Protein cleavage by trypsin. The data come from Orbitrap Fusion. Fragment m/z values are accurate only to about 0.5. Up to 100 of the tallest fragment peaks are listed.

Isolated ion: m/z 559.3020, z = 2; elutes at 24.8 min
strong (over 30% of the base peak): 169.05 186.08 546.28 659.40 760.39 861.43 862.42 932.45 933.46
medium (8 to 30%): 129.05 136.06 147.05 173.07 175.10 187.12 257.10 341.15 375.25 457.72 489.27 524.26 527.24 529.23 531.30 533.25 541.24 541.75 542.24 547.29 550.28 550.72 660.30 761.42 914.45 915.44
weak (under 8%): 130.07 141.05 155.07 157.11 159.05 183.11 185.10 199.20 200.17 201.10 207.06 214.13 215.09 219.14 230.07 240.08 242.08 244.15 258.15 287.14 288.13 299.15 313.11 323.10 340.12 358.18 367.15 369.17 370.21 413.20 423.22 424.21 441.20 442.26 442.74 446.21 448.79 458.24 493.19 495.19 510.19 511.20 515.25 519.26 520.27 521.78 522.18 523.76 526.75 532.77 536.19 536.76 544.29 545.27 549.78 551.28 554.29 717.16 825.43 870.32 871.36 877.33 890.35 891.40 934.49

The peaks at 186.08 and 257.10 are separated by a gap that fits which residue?
Gap of 71.02 observed, consistent with residue mass 71.04 for alanine (A).

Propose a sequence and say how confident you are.
GQATTLGNSLR
Match confidence: firm, 99%

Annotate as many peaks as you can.
157.11 y1-H2O | 169.05 b2-NH3 | 175.10 y1 | 186.08 b2 | 240.08 b3-NH3 | 257.10 b3 | 340.12 b4-H2O | 341.15 b4-NH3 | 375.25 y3 | 441.20 b5-H2O | 442.26 b5-NH3 | 457.72 y9-H2O²⁺ | 489.27 y4 | 529.23 y5-NH3 | 544.29 a6 | 546.28 y5 | 547.29 y5 13C | 550.28 prec-H2O²⁺ | 554.29 b6-H2O | 659.40 y6 | 660.30 y6 13C | 760.39 y7 | 761.42 y7 13C | 861.43 y8 | 862.42 y8 13C | 914.45 y9-H2O | 932.45 y9 | 933.46 y9 13C

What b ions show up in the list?
b2 and b3.

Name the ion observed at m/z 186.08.
The peak at m/z 186.08 comes from b2, that is, the first 2 residues (GQ), charge 1+.